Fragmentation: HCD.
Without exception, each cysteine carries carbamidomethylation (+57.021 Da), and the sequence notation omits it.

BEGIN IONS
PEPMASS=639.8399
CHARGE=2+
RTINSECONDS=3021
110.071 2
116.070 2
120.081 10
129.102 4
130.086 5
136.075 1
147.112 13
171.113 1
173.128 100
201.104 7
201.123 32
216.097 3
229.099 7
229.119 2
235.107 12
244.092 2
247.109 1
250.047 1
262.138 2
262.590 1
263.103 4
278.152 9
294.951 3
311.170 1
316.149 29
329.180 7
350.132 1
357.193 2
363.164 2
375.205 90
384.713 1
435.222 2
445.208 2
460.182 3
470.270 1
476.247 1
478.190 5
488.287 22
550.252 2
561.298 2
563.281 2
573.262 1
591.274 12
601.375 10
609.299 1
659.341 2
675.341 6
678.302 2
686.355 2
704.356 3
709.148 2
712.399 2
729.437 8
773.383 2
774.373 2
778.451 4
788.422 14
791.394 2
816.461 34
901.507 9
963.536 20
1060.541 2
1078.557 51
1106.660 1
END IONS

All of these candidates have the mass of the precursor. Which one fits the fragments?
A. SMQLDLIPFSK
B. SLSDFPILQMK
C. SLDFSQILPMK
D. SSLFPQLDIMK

C - SLDFSQILPMK.

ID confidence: high, 99%
Fragment annotation: imm. F (120.081); y1-H2O (129.102); y1-NH3 (130.086); y1 (147.112); a2 (173.128); int(PM-CO) (201.104); b2 (201.123); int(SQ) (216.097); int(PM) (229.099); int(LD) (229.119); int(FS) (235.107); int(DF) (263.103); y2 (278.152); int(SQI-H2O) (311.170); b3 (316.149); int(SQI) (329.180); int(DFS) (350.132); y3-H2O (357.193); int(FSQ) (363.164); y3 (375.205); b4-H2O (445.208); int(FSQI) (476.247); int(DFSQ) (478.190); y4 (488.287); b5 (550.252); y5 (601.375); b6 (678.302); y6-NH3 (712.399); y6 (729.437); b7-H2O (773.383); b7 (791.394); y7 (816.461); y8 (963.536); y9-H2O (1060.541); y9 (1078.557)